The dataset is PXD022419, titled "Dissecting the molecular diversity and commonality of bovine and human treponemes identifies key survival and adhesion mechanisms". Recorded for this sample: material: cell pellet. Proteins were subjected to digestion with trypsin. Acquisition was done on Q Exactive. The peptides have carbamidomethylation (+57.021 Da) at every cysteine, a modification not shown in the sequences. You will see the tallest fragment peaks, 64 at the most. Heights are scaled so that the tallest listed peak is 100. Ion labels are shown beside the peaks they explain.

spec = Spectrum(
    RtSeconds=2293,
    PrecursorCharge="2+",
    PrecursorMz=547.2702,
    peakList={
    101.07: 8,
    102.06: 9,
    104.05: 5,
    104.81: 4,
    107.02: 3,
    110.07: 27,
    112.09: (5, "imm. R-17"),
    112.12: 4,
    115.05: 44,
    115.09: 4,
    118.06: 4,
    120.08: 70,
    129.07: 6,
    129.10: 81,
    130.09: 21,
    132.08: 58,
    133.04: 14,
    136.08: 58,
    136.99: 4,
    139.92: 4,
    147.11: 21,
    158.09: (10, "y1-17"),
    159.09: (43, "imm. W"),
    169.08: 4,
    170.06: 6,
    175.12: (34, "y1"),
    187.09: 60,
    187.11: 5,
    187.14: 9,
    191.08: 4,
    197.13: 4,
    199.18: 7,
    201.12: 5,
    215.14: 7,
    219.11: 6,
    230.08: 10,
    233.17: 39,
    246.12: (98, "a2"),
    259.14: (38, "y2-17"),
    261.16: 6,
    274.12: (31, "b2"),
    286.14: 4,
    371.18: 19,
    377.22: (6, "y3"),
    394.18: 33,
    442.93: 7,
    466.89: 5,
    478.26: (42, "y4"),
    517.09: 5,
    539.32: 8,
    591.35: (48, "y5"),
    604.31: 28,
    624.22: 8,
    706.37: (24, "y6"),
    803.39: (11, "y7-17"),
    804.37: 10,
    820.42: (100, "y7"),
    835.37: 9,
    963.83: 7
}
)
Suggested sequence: SWNDITTTR - firm, 99%
Modifications: none | Molecular formula: C46H72N14O17 | Monoisotopic mass: 1092.5200 Da | Error: +5.4 ppm | Share of listed intensity explained: 39% | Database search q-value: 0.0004 | Measured neutral mass: 1092.526 Da | Stretches of unproven order: S1-W2